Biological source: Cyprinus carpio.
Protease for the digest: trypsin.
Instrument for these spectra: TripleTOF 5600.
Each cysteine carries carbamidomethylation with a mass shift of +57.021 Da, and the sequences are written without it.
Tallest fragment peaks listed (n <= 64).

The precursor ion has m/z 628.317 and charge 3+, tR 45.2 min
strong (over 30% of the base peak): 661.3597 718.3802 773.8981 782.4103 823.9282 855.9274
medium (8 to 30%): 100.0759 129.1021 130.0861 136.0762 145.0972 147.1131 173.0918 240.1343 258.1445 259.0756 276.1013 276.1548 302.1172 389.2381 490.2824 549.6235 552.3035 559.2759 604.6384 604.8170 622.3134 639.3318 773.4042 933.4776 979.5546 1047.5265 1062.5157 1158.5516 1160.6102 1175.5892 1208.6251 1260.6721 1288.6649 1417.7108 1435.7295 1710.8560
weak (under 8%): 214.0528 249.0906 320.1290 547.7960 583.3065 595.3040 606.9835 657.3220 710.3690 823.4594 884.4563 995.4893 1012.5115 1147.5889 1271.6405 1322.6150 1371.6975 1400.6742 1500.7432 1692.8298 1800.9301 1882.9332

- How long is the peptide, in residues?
  A total of 16 residues.

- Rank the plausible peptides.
  - ATM[+15.9949]QNLNDRLASYLEK - high, 99%

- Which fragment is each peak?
  y1-H2O 129.10 | y1-NH3 130.09 | imm Y 136.08 | a2 145.10 | y1 147.11 | b2 173.09 | TM[+15.9949] internal 249.09 | y2-H2O 258.14 | M[+15.9949]Q internal 276.10 | y2 276.15 | b3-H2O 302.12 | b3 320.13 | y3 389.24 | y8^2 490.28 | y9^2 547.80 | y4 552.30 | y15^3 604.64 | y10^2 604.82 | prec-CH4SO^3 606.98 | prec-H2O^3 622.31 | y5 639.33 | b12-H2O^2 657.32 | y11^2 661.36 | y6 710.37 | y12^2 718.38 | y13-H2O^2 773.40 | y13-NH3^2 773.90 | y13^2 782.41 | y7 823.46 | y14-CH4SO^2 823.93 | y14^2 855.93 | y8 979.55 | y10 1208.63 | y14-H2O 1692.83 | y14 1710.86 | prec 1882.93